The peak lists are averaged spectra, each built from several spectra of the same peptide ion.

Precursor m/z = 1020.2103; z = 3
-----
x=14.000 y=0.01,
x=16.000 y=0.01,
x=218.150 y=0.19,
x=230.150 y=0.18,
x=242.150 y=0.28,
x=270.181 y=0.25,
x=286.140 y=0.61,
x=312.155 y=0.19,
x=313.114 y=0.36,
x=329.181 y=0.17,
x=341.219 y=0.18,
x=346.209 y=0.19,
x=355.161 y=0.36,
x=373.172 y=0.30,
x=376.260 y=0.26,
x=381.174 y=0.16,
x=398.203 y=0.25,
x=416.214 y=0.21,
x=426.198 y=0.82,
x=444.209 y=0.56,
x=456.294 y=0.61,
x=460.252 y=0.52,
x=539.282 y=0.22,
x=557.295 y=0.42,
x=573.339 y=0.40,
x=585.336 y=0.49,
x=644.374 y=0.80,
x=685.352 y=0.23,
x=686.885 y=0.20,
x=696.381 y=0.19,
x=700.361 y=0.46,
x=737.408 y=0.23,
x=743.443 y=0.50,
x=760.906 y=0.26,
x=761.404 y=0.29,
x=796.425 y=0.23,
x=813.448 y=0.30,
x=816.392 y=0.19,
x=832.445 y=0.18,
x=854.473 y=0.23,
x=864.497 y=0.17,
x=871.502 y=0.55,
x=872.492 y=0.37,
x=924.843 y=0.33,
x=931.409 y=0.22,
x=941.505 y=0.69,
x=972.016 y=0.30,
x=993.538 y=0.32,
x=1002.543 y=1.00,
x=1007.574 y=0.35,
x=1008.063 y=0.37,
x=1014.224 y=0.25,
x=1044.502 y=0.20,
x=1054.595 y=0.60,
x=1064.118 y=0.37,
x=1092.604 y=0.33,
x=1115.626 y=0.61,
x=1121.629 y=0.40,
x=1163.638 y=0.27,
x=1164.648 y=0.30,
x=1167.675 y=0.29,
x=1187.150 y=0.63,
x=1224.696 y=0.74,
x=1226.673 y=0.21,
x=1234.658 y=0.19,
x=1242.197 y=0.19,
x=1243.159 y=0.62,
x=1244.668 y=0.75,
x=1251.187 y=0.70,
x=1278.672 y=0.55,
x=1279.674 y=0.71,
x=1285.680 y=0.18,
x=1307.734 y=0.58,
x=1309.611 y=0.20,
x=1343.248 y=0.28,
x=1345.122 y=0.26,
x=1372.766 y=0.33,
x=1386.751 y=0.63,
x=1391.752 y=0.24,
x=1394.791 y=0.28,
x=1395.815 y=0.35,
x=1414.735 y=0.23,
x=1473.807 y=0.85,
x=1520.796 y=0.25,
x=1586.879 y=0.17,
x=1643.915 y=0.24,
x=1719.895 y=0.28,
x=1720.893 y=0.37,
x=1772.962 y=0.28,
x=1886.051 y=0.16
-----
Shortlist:
- DGISALQ(deam)MDIKIEGITKEIMQVALNQAK (prob. 99%)
Cleavages seen: 23 of 27 | From protein: Polyribonucleotide nucleotidyltransferase (pnp, P05055) | Protein positions: 500-527 | Protein's organism: Escherichia coli | Stretches of unproven order: D1-I3, G14-I15, A27-K28
Peak annotations: y2 218.150, int(TK) 230.150, b3 286.140, y3-NH3 329.181, y3 346.209, b4-H2O 355.161, b4 373.172, a5 416.214, b5-H2O 426.198, b5 444.209, y4 460.252, b6-H2O 539.282, b6 557.295, y5 573.339, y6 644.374, y12²⁺ 686.885, y13²⁺ 737.408, y7 743.443, y8-NH3 854.473, y8 871.502, y8+i 872.492, y9 1002.543, y18²⁺ 1007.574, y18²⁺+i 1008.063, y19²⁺ 1064.118, y10 1115.626, y20²⁺ 1121.629, y21²⁺ 1187.150, y22-NH3²⁺ 1243.159, y11 1244.668, y12 1372.766, y13 1473.807, y15 1643.915, y16 1772.962, y17 1886.051

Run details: Species: Escherichia coli. Frag. method: HCD.